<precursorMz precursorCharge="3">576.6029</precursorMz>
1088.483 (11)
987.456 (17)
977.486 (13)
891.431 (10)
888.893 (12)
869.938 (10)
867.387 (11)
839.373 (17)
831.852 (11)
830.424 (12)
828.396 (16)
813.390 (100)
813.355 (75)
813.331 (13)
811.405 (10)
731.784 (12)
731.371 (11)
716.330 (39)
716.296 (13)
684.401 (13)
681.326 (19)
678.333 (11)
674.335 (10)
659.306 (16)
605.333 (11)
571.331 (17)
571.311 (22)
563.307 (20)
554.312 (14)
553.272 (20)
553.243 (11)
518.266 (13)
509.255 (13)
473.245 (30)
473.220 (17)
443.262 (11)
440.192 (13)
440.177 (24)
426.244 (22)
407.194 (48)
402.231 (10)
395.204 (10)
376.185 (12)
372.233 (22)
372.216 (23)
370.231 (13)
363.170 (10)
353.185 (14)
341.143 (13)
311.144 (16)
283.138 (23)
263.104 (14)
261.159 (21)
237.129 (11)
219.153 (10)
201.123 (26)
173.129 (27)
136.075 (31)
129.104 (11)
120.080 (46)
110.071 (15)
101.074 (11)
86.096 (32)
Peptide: YFEIQFSPGGEPDGGK
Probability: 99%
PTMs: none | Monoisotopic mass: 1726.7839 Da | Share of listed intensity explained: 42% | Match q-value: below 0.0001 | Protein: Unconventional myosin-Ie (MYO1E, Q12965) | Residues: 173-188 | Neutral mass: 1726.787 Da | Residues the ladder does not order: Y1-F2, G10-E11, G14-K16
Interpreted peaks: 86.096 immonium L/I | 120.080 immonium F | 129.104 y1-H2O | 136.075 immonium Y | 261.159 y3 | 311.144 b2 | 363.170 internal QFS | 376.185 y4 | 407.194 y9^2 | 440.177 b3 | 473.245 y5 | 518.266 internal FEIQ | 553.272 b4 | 659.306 y7 | 681.326 b5 | 716.330 y8 | 813.390 y9 | 828.396 b6

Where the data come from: Origin (species): Homo sapiens. Cleavage enzyme: trypsin. For these measurements the instrument was TripleTOF 5600.